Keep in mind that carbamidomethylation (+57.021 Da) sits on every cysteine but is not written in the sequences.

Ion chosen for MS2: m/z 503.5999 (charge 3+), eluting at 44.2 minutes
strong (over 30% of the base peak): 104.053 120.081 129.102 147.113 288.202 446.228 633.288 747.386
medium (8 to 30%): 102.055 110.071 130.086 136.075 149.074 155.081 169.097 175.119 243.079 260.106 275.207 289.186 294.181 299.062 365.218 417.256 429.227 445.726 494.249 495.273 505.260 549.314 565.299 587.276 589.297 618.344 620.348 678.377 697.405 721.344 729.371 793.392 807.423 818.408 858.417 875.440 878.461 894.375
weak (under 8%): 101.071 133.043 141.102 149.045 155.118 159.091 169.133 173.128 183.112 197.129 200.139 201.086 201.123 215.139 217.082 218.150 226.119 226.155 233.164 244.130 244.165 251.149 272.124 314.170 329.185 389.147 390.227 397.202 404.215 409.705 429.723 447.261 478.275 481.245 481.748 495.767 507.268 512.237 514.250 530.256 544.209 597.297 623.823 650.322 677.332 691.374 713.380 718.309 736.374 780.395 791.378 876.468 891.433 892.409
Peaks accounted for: 147.11 y1 +K, 275.21 y2 +K, 390.23 y3 +D, 650.32 y5 +ME, 721.34 y6 +A, 818.41 y7 +P, 409.71 y7(2+), 251.15 b2 +HL, 478.28 b4 +IN, 549.31 b5 +A, 620.35 b6 +A, 495.77 b10(2+), 129.10 y1-H2O, 130.09 y1-NH3, 633.29 y5-NH3, 544.21 internal PAMED, 102.06 E immonium, 104.05 M immonium, 110.07 H immonium
Candidate: HLINAAAPAMEDKK
How sure: almost certain
Lower-ranked matches: none in contention
Chemical formula: C65H109N19O20S
Error: -2.5 ppm
Bond coverage: 11 of 13
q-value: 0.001
Source protein: Maestro heat-like repeat-containing protein family member 1 (DPMN_177843, A0A9D4IM11)
Measured neutral mass: 1507.778 Da

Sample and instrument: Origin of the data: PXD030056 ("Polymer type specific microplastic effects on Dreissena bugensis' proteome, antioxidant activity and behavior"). The sample comes from Dreissena rostriformis bugensis. Sample conditions: material: digestive gland. The proteins had been digested by trypsin. Data acquired on Q Exactive HF-X.